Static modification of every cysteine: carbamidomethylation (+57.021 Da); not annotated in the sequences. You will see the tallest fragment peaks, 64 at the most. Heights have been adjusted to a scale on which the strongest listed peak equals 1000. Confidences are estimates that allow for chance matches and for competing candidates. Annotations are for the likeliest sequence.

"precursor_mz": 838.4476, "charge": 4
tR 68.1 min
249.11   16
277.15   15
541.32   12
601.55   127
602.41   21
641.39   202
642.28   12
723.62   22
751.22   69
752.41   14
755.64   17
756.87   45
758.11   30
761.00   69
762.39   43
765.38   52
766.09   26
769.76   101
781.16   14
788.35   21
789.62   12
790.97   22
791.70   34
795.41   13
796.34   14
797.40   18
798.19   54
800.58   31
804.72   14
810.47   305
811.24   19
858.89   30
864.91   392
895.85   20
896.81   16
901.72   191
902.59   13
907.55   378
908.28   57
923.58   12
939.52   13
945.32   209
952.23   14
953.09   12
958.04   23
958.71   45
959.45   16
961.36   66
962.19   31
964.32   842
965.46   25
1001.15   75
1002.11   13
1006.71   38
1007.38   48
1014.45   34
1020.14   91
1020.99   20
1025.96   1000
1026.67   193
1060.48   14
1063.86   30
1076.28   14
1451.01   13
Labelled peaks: 601.55 y10++, 641.39 y16+++, 762.39 y19+++, 810.47 y21+++, 864.91 y22+++, 907.55 y23+++, 945.32 y24+++, 961.36 y16++, 1006.71 y26+++, 1025.96 y27+++
Rank 1: YLGQGLQYGSFTDLRHPTDLLSHPLPLRR 99%
Modified residues: none | Elemental formula: C152H236N44O42 | Theoretical neutral mass: 3349.7684 Da | Backbone bonds with an ion: 9 of 28 | Protein match: Protein bassoon (Bsn, O88737) | Organism: Mus musculus | Neutral mass: 3349.761 Da

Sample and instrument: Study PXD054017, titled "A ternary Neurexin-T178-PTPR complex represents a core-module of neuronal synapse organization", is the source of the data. Species in the dataset: Mus musculus and Rattus norvegicus. Sample conditions: material: brain membrane fraction; treatment: affinity purification with anti-NRX1A; method: Orbitrap Elite, CID top10. Proteolytic enzyme: trypsin. Precursor fragmentation: CID. MS2 resolution: low (0.5 m/z tolerance).